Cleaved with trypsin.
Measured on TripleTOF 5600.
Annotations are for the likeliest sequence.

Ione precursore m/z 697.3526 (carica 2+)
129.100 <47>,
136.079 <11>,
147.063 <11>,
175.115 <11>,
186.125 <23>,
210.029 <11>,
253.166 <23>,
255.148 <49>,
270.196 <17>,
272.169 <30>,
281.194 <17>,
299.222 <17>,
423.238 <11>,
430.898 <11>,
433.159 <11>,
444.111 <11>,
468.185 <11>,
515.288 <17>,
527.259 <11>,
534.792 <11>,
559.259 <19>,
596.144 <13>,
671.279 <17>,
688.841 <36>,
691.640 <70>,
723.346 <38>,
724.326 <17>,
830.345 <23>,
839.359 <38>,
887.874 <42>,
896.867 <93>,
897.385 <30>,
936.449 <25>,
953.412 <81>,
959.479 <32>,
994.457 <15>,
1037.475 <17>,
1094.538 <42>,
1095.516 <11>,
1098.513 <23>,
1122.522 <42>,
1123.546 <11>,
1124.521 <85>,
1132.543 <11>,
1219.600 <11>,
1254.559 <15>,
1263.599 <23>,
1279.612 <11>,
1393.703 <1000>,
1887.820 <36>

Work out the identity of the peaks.
  272.169 y2 +PR
  936.449 y8
  1037.475 y9 +T
  1124.521 y10 +S
  270.196 b2 +IR
  959.479 b9
  1122.522 b10 +Y
  1219.600 b11 +P
  255.148 y2-NH3
  1263.599 y11-NH3
  253.166 b2-NH3
  688.841 prec-NH3++
  1393.703 prec
  136.079 Imm-Y

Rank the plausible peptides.
IRSTNVC[+57.0215]AGYPR (almost certain, 99%)

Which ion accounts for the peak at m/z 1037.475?
At m/z 1037.475 the ion is y9, which denotes the last 9 residues (TNVCAGYPR), charge 1+.

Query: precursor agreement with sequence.
The theoretical m/z is 697.3539, which gives an error of -1.8 ppm.

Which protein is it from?
Acrosin (ACR, P08001), residues 217 to 228; number of other genes with the same peptide: 10.

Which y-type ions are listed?
y2, y8, y9 and y10.